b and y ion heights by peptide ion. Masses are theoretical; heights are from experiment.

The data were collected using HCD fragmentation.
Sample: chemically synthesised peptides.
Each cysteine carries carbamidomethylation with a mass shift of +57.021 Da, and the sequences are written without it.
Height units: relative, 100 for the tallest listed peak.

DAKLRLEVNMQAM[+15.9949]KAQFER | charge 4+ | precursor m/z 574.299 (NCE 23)
[
* 175.119 21.59 y1
* 187.071 14.31 b2
* 389.714 7.80 y6^2
* 413.743 21.80 b7^2
* 451.230 12.93 y3
* 463.232 16.82 y7^2
* 498.750 26.59 y8^2
* 520.298 11.57 b9^2
* 562.779 28.00 y9^2
* 572.636 23.95 b15^3
* 579.289 30.88 y4
* 585.819 15.89 b10^2
* 628.300 39.48 y10^2
* 649.848 12.50 b11^2
* 650.326 58.06 y5
* 660.677 100.00 y16^3
* 703.375 79.98 y17^3
* 758.884 17.82 b13^2
* 778.421 14.00 y6
]

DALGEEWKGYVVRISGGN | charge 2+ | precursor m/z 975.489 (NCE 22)
[
* 300.155 7.91 b3
* 357.177 6.34 b4
* 447.220 5.66 y5
* 486.219 8.01 b5
* 603.321 24.19 y6
* 615.262 28.83 b6
* 668.362 6.68 y12^2
* 702.389 15.94 y7
* 732.883 14.89 y13^2
* 752.383 7.50 b13^2
* 801.341 15.76 b7
* 808.925 24.60 b14^2
* 825.915 29.61 y15^2
* 852.441 33.01 b15^2
* 880.952 13.28 b16^2
* 882.457 34.20 y16^2
* 909.463 38.77 b17^2
* 917.976 100.00 y17^2
* 929.436 14.49 b8
* 964.521 10.99 y9
* 1021.543 65.67 y10
* 1149.637 18.99 y11
* 1335.717 7.75 y12
]

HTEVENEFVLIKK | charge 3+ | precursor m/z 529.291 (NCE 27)
[
* 147.113 27.95 y1
* 239.114 18.54 b2
* 275.208 33.69 y2
* 298.637 13.56 b5^2
* 300.726 11.94 y5^2
* 355.659 7.39 b6^2
* 368.156 10.66 b3
* 374.260 26.32 y6^2
* 388.292 22.56 y3
* 420.180 30.69 b7^2
* 467.225 50.29 b4
* 493.714 14.32 b8^2
* 495.803 17.70 y8^2
* 501.376 90.97 y4
* 543.249 14.40 b9^2
* 596.267 60.50 b5
* 600.444 100.00 y5
* 674.380 7.25 y11^2
* 710.310 52.25 b6
* 720.380 5.50 b12^2
* 724.903 22.55 y12^2
* 747.513 76.51 y6
* 839.353 95.07 b7
* 876.555 12.85 y7
* 986.421 22.71 b8
* 990.598 6.09 y8
* 1085.490 10.50 b9
* 1198.574 6.06 b10
]

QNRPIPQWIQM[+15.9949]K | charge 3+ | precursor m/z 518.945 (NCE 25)
[
* 147.113 5.06 y1
* 200.109 0.64 b3^2
* 243.109 1.14 b2
* 248.635 2.88 b4^2
* 268.149 3.88 y4^2
* 294.148 9.16 y2
* 305.177 21.00 b5^2
* 353.703 16.32 b6^2
* 361.189 12.30 y5^2
* 399.210 5.96 b3
* 417.733 20.89 b7^2
* 422.207 16.03 y3
* 425.218 1.20 y6^2
* 473.744 100.00 y7^2
* 496.263 2.35 b4
* 510.772 17.46 b8^2
* 535.291 47.97 y4
* 567.314 3.28 b9^2
* 578.813 0.60 y9^2
* 609.347 87.70 b5
* 631.344 0.96 b10^2
* 656.863 6.30 y10^2
* 704.861 1.41 b11^2
* 706.399 2.40 b6
* 713.885 7.90 y11^2
* 721.370 68.07 y5
* 834.458 19.64 b7
* 849.429 11.93 y6
* 946.482 21.20 y7
* 1020.537 3.76 b8
]

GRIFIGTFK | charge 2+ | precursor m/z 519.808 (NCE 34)
[
* 147.113 100.00 y1
* 214.130 13.61 b2
* 294.181 65.67 y2
* 294.187 65.67 b5^2
* 322.698 1.88 b6^2
* 327.214 4.64 b3
* 373.221 5.06 b7^2
* 395.229 9.87 y3
* 413.247 0.55 y7^2
* 452.250 22.17 y4
* 474.282 28.08 b4
* 491.298 1.55 y8^2
* 565.334 9.77 y5
* 587.366 31.47 b5
* 644.388 55.66 b6
* 712.403 12.22 y6
* 745.436 93.75 b7
* 825.487 9.48 y7
* 892.504 39.36 b8
]

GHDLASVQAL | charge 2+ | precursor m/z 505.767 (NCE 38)
[
* 132.102 85.35 y1
* 195.088 38.11 b2
* 203.139 52.73 y2
* 291.138 3.19 b6^2
* 310.115 86.96 b3
* 331.198 2.05 y3
* 340.672 2.45 b7^2
* 423.199 50.39 b4
* 477.256 6.77 y9^2
* 494.236 60.16 b5
* 581.268 100.00 b6
* 680.336 28.05 b7
* 808.395 7.34 b8
* 879.432 2.00 b9
]

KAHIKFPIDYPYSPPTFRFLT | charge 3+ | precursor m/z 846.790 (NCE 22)
[
* 120.066 7.59 y1
* 337.198 6.86 b3
* 450.282 9.29 b4
* 468.295 7.26 b8^2
* 489.774 90.77 y8^2
* 525.808 21.58 b9^2
* 533.290 10.80 y9^2
* 607.340 41.09 b10^2
* 655.866 27.73 b11^2
* 663.348 54.49 y11^2
* 737.398 45.09 b12^2
* 744.880 18.96 y12^2
* 780.914 100.00 b13^2
* 829.440 12.65 b14^2
* 881.488 18.10 y7
* 907.462 6.57 y15^2
* 978.541 73.34 y8
* 1045.043 5.16 y17^2
* 1050.609 12.48 b9
* 1065.573 32.79 y9
* 1101.585 8.75 y18^2
* 1153.610 5.78 b19^2
* 1170.115 6.73 y19^2
* 1213.673 28.10 b10
* 1228.636 10.72 y10
* 1325.689 13.38 y11
* 1560.821 5.57 b13
]